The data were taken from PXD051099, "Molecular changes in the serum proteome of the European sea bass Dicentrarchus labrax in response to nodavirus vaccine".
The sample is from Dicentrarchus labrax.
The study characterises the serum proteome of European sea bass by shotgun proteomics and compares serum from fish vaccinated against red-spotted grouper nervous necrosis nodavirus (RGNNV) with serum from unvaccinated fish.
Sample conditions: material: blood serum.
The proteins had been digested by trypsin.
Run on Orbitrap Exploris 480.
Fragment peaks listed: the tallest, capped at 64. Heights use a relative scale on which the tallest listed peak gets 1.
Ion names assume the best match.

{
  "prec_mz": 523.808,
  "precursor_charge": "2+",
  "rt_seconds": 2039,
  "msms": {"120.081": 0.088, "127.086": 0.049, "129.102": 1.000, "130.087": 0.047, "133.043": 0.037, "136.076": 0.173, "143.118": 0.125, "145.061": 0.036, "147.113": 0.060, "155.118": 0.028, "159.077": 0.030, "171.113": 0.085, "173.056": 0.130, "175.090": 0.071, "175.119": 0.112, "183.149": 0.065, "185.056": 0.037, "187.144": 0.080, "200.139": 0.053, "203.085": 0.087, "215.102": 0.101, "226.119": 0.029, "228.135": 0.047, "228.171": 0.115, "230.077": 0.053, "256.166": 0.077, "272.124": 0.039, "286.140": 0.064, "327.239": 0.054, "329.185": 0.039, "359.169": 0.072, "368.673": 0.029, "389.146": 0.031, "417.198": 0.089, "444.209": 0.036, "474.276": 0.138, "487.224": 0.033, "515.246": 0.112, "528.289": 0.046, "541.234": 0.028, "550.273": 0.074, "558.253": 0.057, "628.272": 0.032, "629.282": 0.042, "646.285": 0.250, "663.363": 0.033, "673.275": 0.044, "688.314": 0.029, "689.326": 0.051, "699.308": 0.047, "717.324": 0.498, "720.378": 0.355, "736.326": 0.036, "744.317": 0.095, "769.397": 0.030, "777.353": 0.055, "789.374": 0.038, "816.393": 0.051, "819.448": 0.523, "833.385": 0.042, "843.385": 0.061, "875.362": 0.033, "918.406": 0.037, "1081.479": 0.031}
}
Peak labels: 120.081 = immonium F, 175.119 = y1, 228.171 = b2, 327.239 = b3, 474.276 = y9 2+, 550.273 = y5, 663.363 = y6, 720.378 = y7, 819.448 = y8
Best hit: VKVGINGFGR (confidence 99%)
Mods: none
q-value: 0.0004
Order taken from the database: N6-G9